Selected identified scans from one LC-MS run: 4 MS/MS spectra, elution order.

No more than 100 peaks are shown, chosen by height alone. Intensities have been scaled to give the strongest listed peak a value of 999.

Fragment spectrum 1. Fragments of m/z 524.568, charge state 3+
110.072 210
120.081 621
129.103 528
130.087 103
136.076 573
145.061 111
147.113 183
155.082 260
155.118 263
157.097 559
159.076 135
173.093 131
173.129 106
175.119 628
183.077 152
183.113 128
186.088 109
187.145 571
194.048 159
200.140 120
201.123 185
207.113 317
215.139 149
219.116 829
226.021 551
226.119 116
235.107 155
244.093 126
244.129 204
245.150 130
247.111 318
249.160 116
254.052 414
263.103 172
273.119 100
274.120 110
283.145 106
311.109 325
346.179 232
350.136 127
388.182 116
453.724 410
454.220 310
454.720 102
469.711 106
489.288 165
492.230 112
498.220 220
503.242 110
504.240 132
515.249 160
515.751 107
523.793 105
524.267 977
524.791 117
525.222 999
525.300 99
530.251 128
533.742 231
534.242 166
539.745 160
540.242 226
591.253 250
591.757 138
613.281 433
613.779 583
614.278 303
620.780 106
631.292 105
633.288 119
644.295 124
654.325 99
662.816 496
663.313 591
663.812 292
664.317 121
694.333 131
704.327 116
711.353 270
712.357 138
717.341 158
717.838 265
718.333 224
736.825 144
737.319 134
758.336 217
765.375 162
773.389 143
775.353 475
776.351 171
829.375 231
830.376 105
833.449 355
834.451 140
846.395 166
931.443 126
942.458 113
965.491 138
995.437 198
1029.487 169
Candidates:
1. EAEDAAHAAAEEAER selected as M+2 [90%]
Explained intensity: 13%
Observed mass: 1570.682 Da (M+2 peak)
Peaks accounted for: y1 = 175.119 | y4 = 504.240 | y5 = 633.288 | y6 = 704.327 | y7 = 775.353 | y7²⁺ = 388.182 | y8 = 846.395 | y9²⁺ = 492.230 | y12²⁺ = 620.780 | y7-NH3 = 758.336 | y8-NH3 = 829.375 | b2-H2O = 183.077 | a2 = 173.093 | immonium H = 110.072 | y7 iso1 = 776.351 | y8-NH3 iso1 = 830.376

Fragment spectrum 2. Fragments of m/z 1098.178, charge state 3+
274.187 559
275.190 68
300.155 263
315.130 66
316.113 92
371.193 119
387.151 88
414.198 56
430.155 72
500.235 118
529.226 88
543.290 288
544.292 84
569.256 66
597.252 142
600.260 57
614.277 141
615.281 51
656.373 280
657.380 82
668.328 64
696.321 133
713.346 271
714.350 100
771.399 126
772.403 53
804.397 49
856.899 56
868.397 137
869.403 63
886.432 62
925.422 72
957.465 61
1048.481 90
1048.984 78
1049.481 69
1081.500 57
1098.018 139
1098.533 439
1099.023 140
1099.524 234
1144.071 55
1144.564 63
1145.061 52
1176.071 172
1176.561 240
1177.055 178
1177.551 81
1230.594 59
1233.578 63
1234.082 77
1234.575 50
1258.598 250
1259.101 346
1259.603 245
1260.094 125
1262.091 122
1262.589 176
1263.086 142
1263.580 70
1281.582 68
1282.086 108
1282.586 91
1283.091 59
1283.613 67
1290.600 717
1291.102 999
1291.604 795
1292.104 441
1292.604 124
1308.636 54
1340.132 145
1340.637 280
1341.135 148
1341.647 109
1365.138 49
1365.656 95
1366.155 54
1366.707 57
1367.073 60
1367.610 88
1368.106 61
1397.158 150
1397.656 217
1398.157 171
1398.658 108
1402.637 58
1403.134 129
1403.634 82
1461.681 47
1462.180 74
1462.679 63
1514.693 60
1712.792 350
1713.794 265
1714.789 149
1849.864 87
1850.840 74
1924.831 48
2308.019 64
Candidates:
1. ALDAENVGGDGVVM[+15.9949]VHPTC[+71.0371]GPTQADDIPGDVR [90%]
Explained intensity: 76%
Observed mass: 3291.512 Da
Peaks accounted for: y2 = 274.187 | y5 = 543.290 | y6 = 656.373 | y7 = 771.399 | y8 = 886.432 | y9 = 957.465 | y12 = 1283.613 | y13 = 1340.637 | y14 = 1514.693 | y16 = 1712.792 | y16²⁺ = 856.899 | y17 = 1849.864 | y17²⁺ = 925.422 | y19²⁺ = 1048.481 | y22²⁺ = 1176.071 | y23²⁺ = 1233.578 | y24²⁺ = 1262.091 | y25²⁺ = 1290.600 | y26²⁺ = 1340.132 | y27²⁺ = 1397.158 | y28²⁺ = 1461.681 | b3 = 300.155 | b4 = 371.193 | b5 = 500.235 | b6 = 614.277 | b7 = 713.346 | y25-CH4SO²⁺ = 1258.598 | y25-H2O²⁺ = 1281.582 | b6-NH3 = 597.252 | b7-NH3 = 696.321 | int AEN = 315.130 | int DAE = 316.113 | int AENV = 414.198 | int DAEN = 430.155 | y2 iso1 = 275.190 | y5 iso1 = 544.292 | b6 iso1 = 615.281 | y6 iso1 = 657.380 | b7 iso1 = 714.350 | y7 iso1 = 772.403 | y19²⁺ iso1 = 1048.984 | y19²⁺ iso2 = 1049.481 | y23²⁺ iso1 = 1234.082 | y23²⁺ iso2 = 1234.575 | y25-CH4SO²⁺ iso1 = 1259.101 | y25-CH4SO²⁺ iso2 = 1259.603 | y25-CH4SO²⁺ iso3 = 1260.094 | y24²⁺ iso1 = 1262.589 | y24²⁺ iso2 = 1263.086 | y24²⁺ iso3 = 1263.580 | y25-H2O²⁺ iso1 = 1282.086 | y25-H2O²⁺ iso2 = 1282.586 | y25-H2O²⁺ iso3 = 1283.091 | y25²⁺ iso1 = 1291.102 | y25²⁺ iso2 = 1291.604 | y25²⁺ iso3 = 1292.104 | y13 iso1 = 1341.647 | y27²⁺ iso1 = 1397.656 | y27²⁺ iso2 = 1398.157 | y27²⁺ iso3 = 1398.658 | y28²⁺ iso1 = 1462.180 | y28²⁺ iso2 = 1462.679 | y16 iso1 = 1713.794 | y16 iso2 = 1714.789

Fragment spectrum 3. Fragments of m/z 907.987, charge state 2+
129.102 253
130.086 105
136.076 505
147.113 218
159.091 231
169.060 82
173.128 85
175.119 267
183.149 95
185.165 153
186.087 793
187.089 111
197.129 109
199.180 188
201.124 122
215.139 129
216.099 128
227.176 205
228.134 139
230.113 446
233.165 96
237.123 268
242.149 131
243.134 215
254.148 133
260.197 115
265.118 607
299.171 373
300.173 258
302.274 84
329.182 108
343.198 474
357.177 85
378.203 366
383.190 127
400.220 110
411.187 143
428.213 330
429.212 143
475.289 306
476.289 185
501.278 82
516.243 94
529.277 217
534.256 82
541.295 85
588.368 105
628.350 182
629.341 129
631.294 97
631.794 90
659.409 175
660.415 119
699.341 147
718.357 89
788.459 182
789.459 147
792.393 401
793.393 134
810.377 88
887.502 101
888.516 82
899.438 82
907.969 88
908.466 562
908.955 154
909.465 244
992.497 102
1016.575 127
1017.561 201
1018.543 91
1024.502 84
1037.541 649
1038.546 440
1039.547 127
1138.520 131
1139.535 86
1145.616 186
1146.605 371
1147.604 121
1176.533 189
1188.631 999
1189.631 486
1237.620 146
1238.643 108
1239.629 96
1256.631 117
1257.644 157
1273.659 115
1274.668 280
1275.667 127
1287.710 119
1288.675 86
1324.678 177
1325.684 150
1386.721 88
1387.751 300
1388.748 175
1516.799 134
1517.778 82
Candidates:
1. ANLELQEEVEALSQLK selected as M+1 [98%]
Explained intensity: 29%
Observed mass: 1813.959 Da (M+1 peak)
Peaks accounted for: y1 = 147.113 | y2 = 260.197 | y4 = 475.289 | y5 = 588.368 | y6 = 659.409 | y7 = 788.459 | y8 = 887.502 | y9 = 1016.575 | y10 = 1145.616 | y11 = 1273.659 | y12 = 1386.721 | b2 = 186.087 | b3 = 299.171 | b4 = 428.213 | b5 = 541.295 | y1-H2O = 129.102 | y1-NH3 = 130.086 | y11-NH3 = 1256.631 | b2-NH3 = 169.060 | b4-NH3 = 411.187 | b10-NH3 = 1138.520 | a4 = 400.220 | int LSQ = 329.182 | int NLE = 357.177 | b2 iso1 = 187.089 | b4 iso1 = 429.212 | y4 iso1 = 476.289 | y6 iso1 = 660.415 | y7 iso1 = 789.459 | y11-NH3 iso1 = 1257.644 | y11 iso1 = 1274.668 | y11 iso2 = 1275.667

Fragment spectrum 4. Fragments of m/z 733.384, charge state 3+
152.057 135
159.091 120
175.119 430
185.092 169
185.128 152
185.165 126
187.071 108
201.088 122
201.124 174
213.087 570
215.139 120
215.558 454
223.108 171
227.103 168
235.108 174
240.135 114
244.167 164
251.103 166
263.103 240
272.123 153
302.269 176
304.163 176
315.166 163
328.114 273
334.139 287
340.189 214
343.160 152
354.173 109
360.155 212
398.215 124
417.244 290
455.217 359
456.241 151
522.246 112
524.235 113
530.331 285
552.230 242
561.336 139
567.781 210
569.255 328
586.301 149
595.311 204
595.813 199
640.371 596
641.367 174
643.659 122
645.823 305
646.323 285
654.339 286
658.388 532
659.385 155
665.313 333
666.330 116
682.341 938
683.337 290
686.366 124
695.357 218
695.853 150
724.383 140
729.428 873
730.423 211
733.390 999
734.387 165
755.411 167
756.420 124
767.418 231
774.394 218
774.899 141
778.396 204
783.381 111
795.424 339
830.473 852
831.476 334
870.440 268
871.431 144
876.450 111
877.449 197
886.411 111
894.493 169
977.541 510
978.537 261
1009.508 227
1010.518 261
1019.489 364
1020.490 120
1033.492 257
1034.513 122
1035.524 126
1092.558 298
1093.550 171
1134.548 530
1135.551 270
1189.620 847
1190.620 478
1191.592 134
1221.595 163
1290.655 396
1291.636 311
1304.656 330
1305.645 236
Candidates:
1. PELDNLLVDPDFTAQILER [99%]
Explained intensity: 53%
Observed mass: 2197.130 Da
Peaks accounted for: y1 = 175.119 | y2 = 304.163 | y3 = 417.244 | y4 = 530.331 | y5 = 658.388 | y6 = 729.428 | y7 = 830.473 | y8 = 977.541 | y9 = 1092.558 | y10 = 1189.620 | y10²⁺ = 595.311 | y11 = 1304.656 | b2 = 227.103 | b3 = 340.189 | b4 = 455.217 | b5 = 569.255 | b6 = 682.341 | b7 = 795.424 | b8 = 894.493 | b9 = 1009.508 | b11 = 1221.595 | y5-H2O = 640.371 | y5-NH3 = 641.367 | y10-H2O²⁺ = 586.301 | b5-NH3 = 552.230 | b6-NH3 = 665.313 | b7-NH3 = 778.396 | int DP-CO = 185.092 | int DP = 213.087 | int DF-CO = 235.108 | int DF = 263.103 | int DPD = 328.114 | int LDN = 343.160 | int PDF = 360.155 | y10²⁺ iso1 = 595.813 | y5 iso1 = 659.385 | y7 iso1 = 831.476 | y8 iso1 = 978.537 | b9 iso1 = 1010.518 | y10 iso1 = 1190.620

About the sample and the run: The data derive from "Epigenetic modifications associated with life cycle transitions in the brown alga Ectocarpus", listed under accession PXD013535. The sample originates from Ectocarpus siliculosus. The protease used was trypsin. Recorded with HCD fragmentation (instrument: Q Exactive HF-X).